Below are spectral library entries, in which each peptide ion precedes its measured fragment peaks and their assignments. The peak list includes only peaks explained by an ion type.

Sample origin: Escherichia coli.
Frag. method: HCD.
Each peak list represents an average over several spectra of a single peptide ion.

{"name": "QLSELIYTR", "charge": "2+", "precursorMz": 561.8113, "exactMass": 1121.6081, "mzs": [86.097,175.119,84.045,881.471,214.155,439.229,217.082,665.395,552.312,101.071,199.071,102.055,136.076,422.202,224.139,311.170,158.092,552.807,259.140,276.166,312.153,225.123,440.216], "intensities": [100,68,45,33,33,32,30,29,25,22,20,18,18,16,16,16,15,14,12,12,11,11,9], "assignment": ["immonium L/I","y1","immonium E-H2O","y7","a2","y3","int(SE)","y5","y4","a1","int(SE-H2O)","immonium E","immonium Y","y3-NH3","b2-H2O","b3-H2O","y1-NH3","parent-H2O++","y2-NH3","y2","b3-NH3","b2-NH3","b4-H2O"]}
Reliability: very strong, 99%

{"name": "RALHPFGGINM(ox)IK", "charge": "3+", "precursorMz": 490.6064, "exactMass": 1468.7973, "mzs": [478.289,748.402,450.293,129.102,532.293,110.072,684.402,147.113,496.763,120.081,341.229,469.272,895.469,130.086,464.766,831.468,239.648,731.373,418.729,475.272], "intensities": [100,30,29,27,27,26,24,21,19,18,17,15,15,14,13,13,12,11,11,9], "assignment": ["b4","y7","a4","y1-H2O","b10++","immonium H","y7-CH4SO","y1","y9++","immonium F","b3","parent-CH4SO+++","y8","y1-NH3","y9-CH4SO++","y8-CH4SO","b4++","y7-NH3","b8++","b9++"]}
Reliability: very strong, 99%

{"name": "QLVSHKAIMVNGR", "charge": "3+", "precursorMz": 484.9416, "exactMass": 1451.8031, "mzs": [175.119,110.071,576.291,445.251,760.413,158.092,346.182,689.380,101.071,104.053], "intensities": [100,61,27,25,23,20,16,16,15,15], "assignment": ["y1","immonium H","y5","y4","y7","y1-NH3","y3","y6","a1","immonium M"]}
Reliability: very strong, 99%